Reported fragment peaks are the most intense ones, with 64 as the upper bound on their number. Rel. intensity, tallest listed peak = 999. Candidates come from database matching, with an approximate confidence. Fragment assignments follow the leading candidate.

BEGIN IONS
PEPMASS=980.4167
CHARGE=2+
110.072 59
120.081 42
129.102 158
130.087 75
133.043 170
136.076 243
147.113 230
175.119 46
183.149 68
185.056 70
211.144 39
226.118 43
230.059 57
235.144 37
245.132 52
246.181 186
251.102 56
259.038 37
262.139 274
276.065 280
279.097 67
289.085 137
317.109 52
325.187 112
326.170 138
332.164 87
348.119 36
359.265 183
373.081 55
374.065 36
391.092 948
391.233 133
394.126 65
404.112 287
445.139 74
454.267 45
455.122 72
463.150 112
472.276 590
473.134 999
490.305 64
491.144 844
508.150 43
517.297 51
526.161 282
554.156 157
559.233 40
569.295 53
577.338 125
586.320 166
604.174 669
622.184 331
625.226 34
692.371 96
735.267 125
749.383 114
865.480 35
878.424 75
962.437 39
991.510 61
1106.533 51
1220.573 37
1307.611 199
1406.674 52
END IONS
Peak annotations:
- 147.113: y1 +K
- 262.139: y2 +D
- 472.276: y4 +PI
- 586.320: y5 +N
- 749.383: y6 +Y
- 878.424: y7 +E
- 991.510: y8 +L
- 1106.533: y9 +D
- 1220.573: y10 +N
- 1307.611: y11 +S
- 1406.674: y12 +V
- 276.065: b2 +C[Carbamidomethyl]D
- 391.092: b3 +D
- 554.156: b4 +Y
- 129.102: y1-H2O
- 130.087: y1-NH3
- 454.267: y4-H2O
- 569.295: y5-NH3
- 373.081: b3-H2O
- 133.043: a1
- 526.161: a4
- 317.109: int(SND)
- 325.187: int(NPI)
- 326.170: int(PID)
- 394.126: int(DDY)
- 136.076: imm(Y)
First choice: C[Carbamidomethyl]DDYVSNDLEYNPIDK
Match probability: 99%
Mods: carbamidomethylation on C1
Elemental formula: C83H122N20O33S
Calculated mass: 1958.8204 Da
Error: -0.8 ppm
Matched intensity: 46%
Backbone bonds with an ion: 13 of 15
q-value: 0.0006
Observed mass: 1958.819 Da

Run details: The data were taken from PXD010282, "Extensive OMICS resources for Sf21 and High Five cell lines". Species listed for the study: Spodoptera frugiperda and Trichoplusia ni. Sample details: strain: Sf21; material: cells; extract: tryptic peptides, high pH reversed-phase prefractionated; method: MaxQuant Andromeda peak list, HCD FTMS. Proteolytic enzyme: trypsin. Fragments with a clear isotope pattern were recalculated as singly charged ions.